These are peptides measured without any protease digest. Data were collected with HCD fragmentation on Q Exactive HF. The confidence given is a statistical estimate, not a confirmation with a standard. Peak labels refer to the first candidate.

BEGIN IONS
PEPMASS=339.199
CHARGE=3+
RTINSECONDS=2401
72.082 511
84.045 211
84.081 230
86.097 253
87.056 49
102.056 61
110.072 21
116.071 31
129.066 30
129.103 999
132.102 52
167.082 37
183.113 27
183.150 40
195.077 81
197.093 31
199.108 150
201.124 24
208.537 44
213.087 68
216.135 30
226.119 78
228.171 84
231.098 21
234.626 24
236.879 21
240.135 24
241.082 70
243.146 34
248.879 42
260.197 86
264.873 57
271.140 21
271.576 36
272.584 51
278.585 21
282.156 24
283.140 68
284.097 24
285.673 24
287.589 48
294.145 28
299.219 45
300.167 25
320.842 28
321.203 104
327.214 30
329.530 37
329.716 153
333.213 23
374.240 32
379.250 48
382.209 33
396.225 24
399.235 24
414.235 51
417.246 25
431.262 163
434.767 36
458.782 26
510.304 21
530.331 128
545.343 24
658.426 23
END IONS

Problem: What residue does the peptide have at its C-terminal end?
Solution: Leucine or isoleucine, L/I.

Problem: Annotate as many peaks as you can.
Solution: 72.08 [immonium V], 86.10 [immonium L/I], 84.08 [immonium K-NH3], 84.05 [immonium E-H2O], 431.26 [y4], 329.72 [y6 2+], 530.33 [y5], 321.20 [y6-NH3 2+], 260.20 [y2], 241.08 [b2-H2O], 102.06 [a1], 132.10 [y1], 414.24 [y4-NH3], 87.06 [immonium N], 379.25 [y7 2+], 434.77 [y8-H2O 2+], 374.24 [y3], 216.14 [y4 2+], 300.17 [int GNK], 234.63 [b4-H2O 2+], 399.24 [int KVGN], 658.43 [y6], 231.10 [a2], 271.14 [int VGN]

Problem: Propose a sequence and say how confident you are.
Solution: EEVKVGNKL [99%]

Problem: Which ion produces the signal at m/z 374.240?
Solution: m/z 374.240 is labelled y3, which refers to the last 3 residues (NKL), charge 1+.